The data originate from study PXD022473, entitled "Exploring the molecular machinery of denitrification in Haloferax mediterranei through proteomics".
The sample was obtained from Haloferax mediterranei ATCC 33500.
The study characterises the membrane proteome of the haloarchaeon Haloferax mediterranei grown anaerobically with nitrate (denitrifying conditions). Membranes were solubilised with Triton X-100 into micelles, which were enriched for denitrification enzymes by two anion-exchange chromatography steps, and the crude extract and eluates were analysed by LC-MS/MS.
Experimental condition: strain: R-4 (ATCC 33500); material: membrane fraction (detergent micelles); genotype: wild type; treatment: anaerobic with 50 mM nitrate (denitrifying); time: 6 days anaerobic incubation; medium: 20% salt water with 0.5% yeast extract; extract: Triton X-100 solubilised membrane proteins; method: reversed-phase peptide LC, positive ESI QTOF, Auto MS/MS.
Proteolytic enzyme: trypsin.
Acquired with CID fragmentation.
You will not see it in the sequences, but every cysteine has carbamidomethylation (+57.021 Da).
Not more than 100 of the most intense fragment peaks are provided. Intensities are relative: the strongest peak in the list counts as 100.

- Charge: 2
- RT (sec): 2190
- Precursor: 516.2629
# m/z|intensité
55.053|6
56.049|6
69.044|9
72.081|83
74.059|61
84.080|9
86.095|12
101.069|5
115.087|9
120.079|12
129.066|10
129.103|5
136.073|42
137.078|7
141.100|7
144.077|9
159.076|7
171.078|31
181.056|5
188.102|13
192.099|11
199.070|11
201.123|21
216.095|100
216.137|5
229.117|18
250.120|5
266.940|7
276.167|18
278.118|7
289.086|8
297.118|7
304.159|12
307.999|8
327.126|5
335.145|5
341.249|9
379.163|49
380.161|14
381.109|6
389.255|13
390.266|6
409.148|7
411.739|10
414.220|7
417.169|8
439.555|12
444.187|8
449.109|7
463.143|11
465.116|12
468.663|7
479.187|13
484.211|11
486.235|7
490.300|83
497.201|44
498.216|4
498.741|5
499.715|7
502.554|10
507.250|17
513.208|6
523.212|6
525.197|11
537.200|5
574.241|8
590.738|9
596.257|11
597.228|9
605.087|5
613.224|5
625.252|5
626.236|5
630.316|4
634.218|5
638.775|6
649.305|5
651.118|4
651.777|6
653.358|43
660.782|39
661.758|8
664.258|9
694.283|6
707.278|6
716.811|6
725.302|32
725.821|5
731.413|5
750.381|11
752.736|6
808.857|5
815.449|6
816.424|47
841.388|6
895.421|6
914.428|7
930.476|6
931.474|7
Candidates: {"TNYYTLTR": "very high, 99%"}
Backbone bonds with an ion: 6 of 7 | Observed mass: 1030.511 Da | Order not shown by the fragments: T7-R8
Ions assigned:
276.167,y2+
389.255,y3+
490.300,y4+
653.358,y5+
816.424,y6+
930.476,y7+
216.095,b2+
379.163,b3+
199.070,b2-NH3+
525.197,b4-NH3+
625.252,b5-H2O+
626.236,b5-NH3+
74.059,a1+
188.102,a2+
507.250,prec-H2O++
86.095,imm. L/I
136.073,imm. Y
137.078,imm. Y isotope